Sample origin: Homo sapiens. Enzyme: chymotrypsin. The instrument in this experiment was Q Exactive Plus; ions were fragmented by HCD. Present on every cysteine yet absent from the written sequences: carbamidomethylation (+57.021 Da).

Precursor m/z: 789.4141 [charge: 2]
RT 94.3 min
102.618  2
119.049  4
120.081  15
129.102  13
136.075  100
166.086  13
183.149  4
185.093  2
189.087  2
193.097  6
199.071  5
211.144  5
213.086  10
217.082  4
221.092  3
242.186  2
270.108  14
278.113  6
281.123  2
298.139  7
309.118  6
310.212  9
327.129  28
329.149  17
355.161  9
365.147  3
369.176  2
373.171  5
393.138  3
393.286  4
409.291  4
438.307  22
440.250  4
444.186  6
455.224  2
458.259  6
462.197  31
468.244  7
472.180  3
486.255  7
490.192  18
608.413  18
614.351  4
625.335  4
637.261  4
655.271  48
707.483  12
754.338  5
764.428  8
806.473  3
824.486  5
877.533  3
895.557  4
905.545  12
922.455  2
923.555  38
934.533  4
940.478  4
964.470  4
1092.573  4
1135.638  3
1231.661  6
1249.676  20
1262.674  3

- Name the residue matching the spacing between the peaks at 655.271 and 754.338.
  They sit 99.067 apart, and that matches valine (V) (residue mass 99.068).

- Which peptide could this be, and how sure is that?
  ESVGLKPIVPDGGYF, 99%

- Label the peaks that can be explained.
  y1 at 166.086 | y2 at 329.149 | y6 at 655.271 | y7 at 754.338 | y9 at 964.470 | y10 at 1092.573 | y12 at 1262.674 | b2 at 217.082 | b4 at 373.171 | b5 at 486.255 | b6 at 614.351 | b8 at 824.486 | b9 at 923.555 | b11 at 1135.638 | b13 at 1249.676 | b13^2 at 625.335 | y6-H2O at 637.261 | b2-H2O at 199.071 | b3-H2O at 298.139 | b4-H2O at 355.161 | b5-H2O at 468.244 | b8-H2O at 806.473 | b9-H2O at 905.545 | b13-H2O at 1231.661 | a2 at 189.087 | a5 at 458.259 | a9 at 895.557 | internal PI-CO at 183.149 | internal PD-CO at 185.093 | internal GY-CO at 193.097 | internal PI at 211.144 | internal PD at 213.086 | internal GY at 221.092 | internal LK at 242.186 | internal PDG at 270.108 | internal GGY at 278.113 | internal PIV at 310.212 | internal PDGG at 327.129 | internal VPDG at 369.176 | internal DGGY at 393.138 | internal KPIV at 438.307 | internal PDGGY at 490.192 | immonium F at 120.081 | immonium Y at 136.075

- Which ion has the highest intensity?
  The signal at m/z 136.075 is annotated immonium Y: the immonium ion of tyrosine.

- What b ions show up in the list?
  b2, b4, b5, b6, b8, b9, b11 and b13.

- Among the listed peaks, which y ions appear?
  y1, y2, y6, y7, y9, y10 and y12.

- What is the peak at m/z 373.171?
  It is b4 at m/z 373.171: the first 4 residues (ESVG), charge 1+.